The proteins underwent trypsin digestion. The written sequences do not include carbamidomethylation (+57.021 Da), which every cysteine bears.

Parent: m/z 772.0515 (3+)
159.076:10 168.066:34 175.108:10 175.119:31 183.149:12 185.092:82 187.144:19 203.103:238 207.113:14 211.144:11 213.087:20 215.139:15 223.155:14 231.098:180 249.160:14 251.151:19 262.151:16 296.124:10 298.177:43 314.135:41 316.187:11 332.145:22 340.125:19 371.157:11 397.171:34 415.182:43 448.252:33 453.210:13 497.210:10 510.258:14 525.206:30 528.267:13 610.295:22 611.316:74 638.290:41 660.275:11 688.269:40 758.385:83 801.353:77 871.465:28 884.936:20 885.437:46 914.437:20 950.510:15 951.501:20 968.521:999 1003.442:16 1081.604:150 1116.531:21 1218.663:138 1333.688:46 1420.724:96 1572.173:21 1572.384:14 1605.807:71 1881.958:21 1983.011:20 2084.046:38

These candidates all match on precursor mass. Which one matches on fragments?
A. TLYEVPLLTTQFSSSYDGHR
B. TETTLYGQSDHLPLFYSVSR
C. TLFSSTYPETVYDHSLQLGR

B = TETTLYGQSDHLPLFYSVSR.

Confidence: 0.99
Fragment ions:
m/z 175.12: y1
m/z 183.15: int. LP-CO
m/z 187.14: int. TL-CO
m/z 203.10: a2
m/z 211.14: int. LP
m/z 213.09: b2-H2O
m/z 215.14: int. TL
m/z 223.16: int. HL-CO
m/z 231.10: b2
m/z 251.15: int. HL
m/z 262.15: y2
m/z 298.18: int. TTL-H2O
m/z 314.14: b3-H2O
m/z 316.19: int. TTL
m/z 332.15: b3
m/z 340.13: int. SDH
m/z 415.18: b4-H2O
m/z 448.25: y4
m/z 453.21: int. SDHL
m/z 528.27: b5-H2O
m/z 611.32: y5
m/z 758.39: y6
m/z 871.47: y7
m/z 884.94: y15^2
m/z 950.51: y8-H2O
m/z 951.50: y8-NH3
m/z 968.52: y8
m/z 1081.60: y9
m/z 1218.66: y10
m/z 1333.69: y11
m/z 1420.72: y12
m/z 1605.81: y14
m/z 1881.96: y16
m/z 1983.01: y17
m/z 2084.05: y18